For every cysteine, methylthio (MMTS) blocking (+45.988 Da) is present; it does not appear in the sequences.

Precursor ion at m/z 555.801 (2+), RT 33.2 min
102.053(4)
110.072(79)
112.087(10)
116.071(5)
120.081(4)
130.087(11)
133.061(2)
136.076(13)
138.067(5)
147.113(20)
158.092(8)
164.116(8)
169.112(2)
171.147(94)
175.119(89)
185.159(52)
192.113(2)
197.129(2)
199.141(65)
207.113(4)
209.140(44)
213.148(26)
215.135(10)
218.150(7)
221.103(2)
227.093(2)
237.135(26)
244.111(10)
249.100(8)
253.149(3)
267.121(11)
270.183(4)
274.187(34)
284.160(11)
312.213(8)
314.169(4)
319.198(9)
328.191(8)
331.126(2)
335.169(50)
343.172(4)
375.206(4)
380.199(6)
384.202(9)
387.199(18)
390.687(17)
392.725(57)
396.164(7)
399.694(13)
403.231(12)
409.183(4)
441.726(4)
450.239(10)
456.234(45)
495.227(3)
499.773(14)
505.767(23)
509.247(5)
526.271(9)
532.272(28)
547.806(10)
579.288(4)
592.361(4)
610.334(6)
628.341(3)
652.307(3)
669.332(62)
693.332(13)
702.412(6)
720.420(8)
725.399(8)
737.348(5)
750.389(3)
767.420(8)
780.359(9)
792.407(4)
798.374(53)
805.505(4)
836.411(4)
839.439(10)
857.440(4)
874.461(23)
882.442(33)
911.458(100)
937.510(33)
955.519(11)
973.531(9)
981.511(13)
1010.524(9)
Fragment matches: 147.113 y1 | 218.150 y2 | 319.198 y3 | 702.412 y7 | 874.461 y9 | 973.531 y10 | 237.135 b2 | 409.183 b4 | 579.288 b6 | 693.332 b7 | 792.407 b8 | 130.087 y1-NH3 | 857.440 y9-NH3 | 955.519 y10-H2O | 209.140 a2 | 110.072 Imm-H
Top candidate: HVGDLGNVTAK
Estimated probability: 0.90
PTMs: none
Molecular formula: C47H79N15O16
Calculated mass: 1109.5829 Da
Share of listed intensity explained: 18%
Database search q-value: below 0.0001
Organism: Gallus gallus
Measured neutral mass: 1109.587 Da
Likely co-fragmented peptide: VVLEHEEVR, charge 2, m/z 555.30; its peaks: 175.119 y1 | 274.187 y2 | 403.231 y3 | 532.272 y4 | 669.332 y5 | 798.374 y6 | 836.411 b7 | 911.458 y7 | 1010.524 y8

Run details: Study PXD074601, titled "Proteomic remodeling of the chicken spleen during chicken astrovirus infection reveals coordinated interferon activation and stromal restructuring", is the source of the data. The sample analysed here came from Gallus gallus. Experimental condition: strain: specific-pathogen-free White Leghorn; material: spleen; time: 4 days post-infection. Protease used: trypsin. Instrument of acquisition: Q Exactive.